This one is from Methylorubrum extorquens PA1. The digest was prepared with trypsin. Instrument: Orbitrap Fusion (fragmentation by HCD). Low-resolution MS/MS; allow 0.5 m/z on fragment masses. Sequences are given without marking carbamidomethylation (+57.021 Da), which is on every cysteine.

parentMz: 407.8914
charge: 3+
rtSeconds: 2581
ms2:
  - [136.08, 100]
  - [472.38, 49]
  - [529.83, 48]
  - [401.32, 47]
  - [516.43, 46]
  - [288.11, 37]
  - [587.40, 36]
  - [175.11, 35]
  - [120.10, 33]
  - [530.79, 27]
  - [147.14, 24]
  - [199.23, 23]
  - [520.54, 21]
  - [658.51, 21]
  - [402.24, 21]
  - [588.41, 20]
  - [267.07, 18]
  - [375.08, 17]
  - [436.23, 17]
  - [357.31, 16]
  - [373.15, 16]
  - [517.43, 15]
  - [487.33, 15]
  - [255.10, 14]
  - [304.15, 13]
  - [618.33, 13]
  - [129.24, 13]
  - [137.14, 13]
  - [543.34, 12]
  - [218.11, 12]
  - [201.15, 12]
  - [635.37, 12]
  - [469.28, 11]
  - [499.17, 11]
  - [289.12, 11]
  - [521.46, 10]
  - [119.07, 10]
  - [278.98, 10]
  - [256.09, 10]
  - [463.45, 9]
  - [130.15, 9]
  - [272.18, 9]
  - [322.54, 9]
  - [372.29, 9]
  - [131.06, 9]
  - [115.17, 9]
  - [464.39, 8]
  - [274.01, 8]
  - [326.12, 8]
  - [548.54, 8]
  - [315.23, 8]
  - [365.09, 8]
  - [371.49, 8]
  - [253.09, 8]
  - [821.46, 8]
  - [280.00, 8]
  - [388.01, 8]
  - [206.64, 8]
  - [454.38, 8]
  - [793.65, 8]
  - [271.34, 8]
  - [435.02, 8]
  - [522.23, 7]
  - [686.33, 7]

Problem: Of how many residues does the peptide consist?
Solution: The peptide is 10 residues long.

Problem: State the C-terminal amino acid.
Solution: That is arginine (R).

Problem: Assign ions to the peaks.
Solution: 175.11 y1+, 288.11 y2+, 401.32 y3+, 201.15 y3++, 516.43 y4+, 587.40 y5+, 472.38 y8++, 529.83 y9++, 218.11 b3++, 635.37 b5+, 821.46 b7+, 271.34 y2-NH3+, 136.08 immonium Y, 517.43 y4+ M+1

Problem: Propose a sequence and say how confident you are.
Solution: YDRLSADLIR
ID confidence: very high, 99%